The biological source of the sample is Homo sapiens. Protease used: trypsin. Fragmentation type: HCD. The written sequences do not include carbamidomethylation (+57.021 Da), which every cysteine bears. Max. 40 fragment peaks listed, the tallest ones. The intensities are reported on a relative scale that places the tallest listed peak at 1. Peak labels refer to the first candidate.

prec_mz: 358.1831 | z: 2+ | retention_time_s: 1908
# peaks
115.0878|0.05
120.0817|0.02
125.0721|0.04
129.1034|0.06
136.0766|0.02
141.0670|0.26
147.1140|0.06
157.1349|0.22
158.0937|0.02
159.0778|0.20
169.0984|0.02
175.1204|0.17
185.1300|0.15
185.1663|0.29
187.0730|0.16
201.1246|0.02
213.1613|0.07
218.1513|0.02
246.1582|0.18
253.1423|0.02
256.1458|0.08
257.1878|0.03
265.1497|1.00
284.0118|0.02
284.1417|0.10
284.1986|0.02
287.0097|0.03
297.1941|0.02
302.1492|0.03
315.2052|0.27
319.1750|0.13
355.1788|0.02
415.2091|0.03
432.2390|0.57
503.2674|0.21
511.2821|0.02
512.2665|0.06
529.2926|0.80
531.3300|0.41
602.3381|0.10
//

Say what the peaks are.
y1 +R 175.1204 | y2 +A 246.1582 | y3 +W 432.2390 | y4 +P 529.2926 | y4^2+ 265.1497 | b2 +AD 187.0730 | y1-17 158.0937 | y3-17 415.2091 | y4-18 511.2821 | y4-17 512.2665 | a2 159.0778 | int(PW-28) 256.1458 | int(PW) 284.1417 | int(PWA) 355.1788

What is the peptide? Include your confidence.
1. ADPWAR: 95%

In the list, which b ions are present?
b2.

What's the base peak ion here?
The peak at m/z 265.1497 is y4^2+: the last 4 residues (PWAR), charge 2+.

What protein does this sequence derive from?
Lysine-specific histone demethylase 1A (KDM1A, O60341), residues 753 to 758.